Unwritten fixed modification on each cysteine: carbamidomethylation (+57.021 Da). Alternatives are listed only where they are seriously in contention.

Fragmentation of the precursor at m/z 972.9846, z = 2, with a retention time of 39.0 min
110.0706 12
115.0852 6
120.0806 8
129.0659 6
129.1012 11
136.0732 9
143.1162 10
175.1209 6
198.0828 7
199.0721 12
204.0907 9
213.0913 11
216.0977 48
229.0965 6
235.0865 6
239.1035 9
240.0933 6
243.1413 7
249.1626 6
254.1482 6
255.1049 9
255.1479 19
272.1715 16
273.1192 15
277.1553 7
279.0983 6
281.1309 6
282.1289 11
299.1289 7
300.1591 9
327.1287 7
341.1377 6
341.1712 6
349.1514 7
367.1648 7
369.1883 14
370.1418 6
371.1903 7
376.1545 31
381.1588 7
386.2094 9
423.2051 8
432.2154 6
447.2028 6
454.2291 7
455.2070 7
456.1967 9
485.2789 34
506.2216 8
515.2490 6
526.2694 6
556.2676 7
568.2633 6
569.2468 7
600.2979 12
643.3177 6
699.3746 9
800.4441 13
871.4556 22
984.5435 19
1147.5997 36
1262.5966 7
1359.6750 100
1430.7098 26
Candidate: NTGIEAPDYLATVDVNPR
Reliability: very strong, 99%
Competing matches: none found
Modifications: none
Chemical formula: C84H133N23O30
Matched intensity: 56%
Backbone bonds with an ion: 12 of 17
Order not shown by the fragments: N1-T2, P7-D8, A11-T12, V13-D14, V15-N16
Peak labels: 136.0732 is immonium Y | 175.1209 is y1 | 199.0721 is b2-NH3 | 216.0977 is b2 | 255.1049 is b3-H2O | 255.1479 is y2-NH3 | 272.1715 is y2 | 273.1192 is b3 | 277.1553 is int(YL) | 279.0983 is int(DY) | 369.1883 is y3-NH3 | 371.1903 is int(GIEA) | 386.2094 is b4 | 485.2789 is y4 | 515.2490 is b5 | 568.2633 is b6-H2O | 569.2468 is b6-NH3 | 699.3746 is y6 | 871.4556 is y8 | 984.5435 is y9 | 1147.5997 is y10 | 1359.6750 is y12 | 1430.7098 is y13

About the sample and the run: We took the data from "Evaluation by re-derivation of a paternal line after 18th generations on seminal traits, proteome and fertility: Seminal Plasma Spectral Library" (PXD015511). The sample originates from Oryctolagus cuniculus. Pooled seminal plasma was resolved by 1D SDS-PAGE into 5 slices, in-gel trypsin digested, and analysed by nano-LC (C18, 30 min gradient) on a TripleTOF 5600 in data-dependent acquisition for a spectral library. Sample conditions: strain: paternal line R; material: seminal plasma; extract: 1D SDS-PAGE gel slices, in-gel trypsin digest. The peptides result from digestion with trypsin. Run on TripleTOF 5600.